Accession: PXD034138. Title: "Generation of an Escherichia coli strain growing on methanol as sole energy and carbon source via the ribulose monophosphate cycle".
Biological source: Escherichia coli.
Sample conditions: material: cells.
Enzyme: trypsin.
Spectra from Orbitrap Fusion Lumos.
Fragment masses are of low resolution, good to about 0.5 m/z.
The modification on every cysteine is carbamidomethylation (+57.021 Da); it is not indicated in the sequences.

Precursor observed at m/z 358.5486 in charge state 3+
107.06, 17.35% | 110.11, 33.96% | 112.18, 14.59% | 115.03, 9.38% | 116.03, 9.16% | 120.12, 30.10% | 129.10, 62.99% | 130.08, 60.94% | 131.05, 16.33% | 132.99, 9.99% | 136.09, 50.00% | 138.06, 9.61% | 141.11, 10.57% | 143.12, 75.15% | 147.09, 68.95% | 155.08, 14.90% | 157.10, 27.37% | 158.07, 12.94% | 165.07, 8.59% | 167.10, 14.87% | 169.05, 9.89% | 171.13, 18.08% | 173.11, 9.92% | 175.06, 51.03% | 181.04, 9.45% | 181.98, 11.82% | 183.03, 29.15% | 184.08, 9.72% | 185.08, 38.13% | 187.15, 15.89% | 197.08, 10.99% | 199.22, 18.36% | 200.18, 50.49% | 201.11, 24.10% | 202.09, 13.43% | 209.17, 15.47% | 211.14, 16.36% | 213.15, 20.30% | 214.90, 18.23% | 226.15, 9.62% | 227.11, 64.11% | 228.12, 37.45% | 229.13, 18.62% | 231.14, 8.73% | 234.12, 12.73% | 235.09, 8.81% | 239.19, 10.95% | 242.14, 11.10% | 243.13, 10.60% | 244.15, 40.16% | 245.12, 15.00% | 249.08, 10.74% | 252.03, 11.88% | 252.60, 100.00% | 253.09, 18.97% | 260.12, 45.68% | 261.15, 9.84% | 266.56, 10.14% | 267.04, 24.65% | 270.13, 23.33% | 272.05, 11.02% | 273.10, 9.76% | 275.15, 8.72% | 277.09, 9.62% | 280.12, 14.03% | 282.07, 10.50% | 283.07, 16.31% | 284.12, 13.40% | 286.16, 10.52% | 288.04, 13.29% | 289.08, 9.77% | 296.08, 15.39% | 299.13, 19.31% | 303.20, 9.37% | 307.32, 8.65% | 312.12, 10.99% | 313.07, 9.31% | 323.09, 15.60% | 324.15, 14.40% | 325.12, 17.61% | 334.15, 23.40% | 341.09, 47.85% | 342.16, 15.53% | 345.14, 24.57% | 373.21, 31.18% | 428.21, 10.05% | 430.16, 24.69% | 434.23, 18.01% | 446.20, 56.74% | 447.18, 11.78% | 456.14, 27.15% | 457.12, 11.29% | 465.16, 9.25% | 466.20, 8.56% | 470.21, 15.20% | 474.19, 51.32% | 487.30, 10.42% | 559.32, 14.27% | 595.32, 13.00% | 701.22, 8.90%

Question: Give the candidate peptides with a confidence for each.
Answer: SRETLNLLK
How sure: almost certain, 99%

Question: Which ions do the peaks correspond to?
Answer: 129.10 -> y1-H2O, 147.09 -> y1, 227.11 -> b2-NH3, 242.14 -> y2-H2O, 244.15 -> b2 or y4++, 260.12 -> y2, 345.14 -> a3, 373.21 -> y3, 474.19 -> b4, 487.30 -> y4

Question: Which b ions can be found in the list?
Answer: b4.

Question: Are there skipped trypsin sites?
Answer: Count: 1. Location: after R2.

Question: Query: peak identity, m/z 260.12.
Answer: The identity of the m/z 260.12 peak is y2: the last 2 residues (LK), charge 1+.